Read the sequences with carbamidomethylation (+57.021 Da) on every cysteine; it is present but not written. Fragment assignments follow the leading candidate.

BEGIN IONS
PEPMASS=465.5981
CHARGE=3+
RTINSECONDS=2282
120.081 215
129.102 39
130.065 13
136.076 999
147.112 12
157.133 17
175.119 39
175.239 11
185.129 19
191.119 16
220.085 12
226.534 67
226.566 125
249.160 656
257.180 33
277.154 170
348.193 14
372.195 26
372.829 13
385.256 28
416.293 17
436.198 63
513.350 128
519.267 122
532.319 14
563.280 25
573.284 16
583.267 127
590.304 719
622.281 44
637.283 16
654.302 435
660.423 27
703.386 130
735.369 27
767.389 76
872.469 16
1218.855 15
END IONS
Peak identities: 120.081 (F immonium); 129.102 (y1-H2O); 136.076 (Y immonium); 147.112 (y1); 257.180 (y4²⁺); 416.293 (y3); 513.350 (y4); 622.281 (b6); 660.423 (y5); 735.369 (b7)
Peptide: DGGKTYIFPIRK 0.90
Theoretical neutral mass: 1393.7718 Da
Mass error: +0.5 ppm
Cleavages seen: 5 of 11
Neutral mass: 1393.772 Da
Order not fixed by the main ion series: D1-Y6, I10-R11
Looks chimeric with: YLAFNM(+15.99)R (2+), giving 175.119 (y1); 277.154 (b2); 348.193 (b3); 436.198 (y3); 583.267 (y4); 654.302 (y5); 767.389 (y6)

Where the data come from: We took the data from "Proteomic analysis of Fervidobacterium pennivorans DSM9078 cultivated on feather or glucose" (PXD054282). The sample comes from Fervidobacterium pennivorans DSM 9078. The sample: strain: DSM 9078; genome: CP003260. The proteins had been digested by trypsin. Measurements were performed with Orbitrap Exploris 480 as the instrument.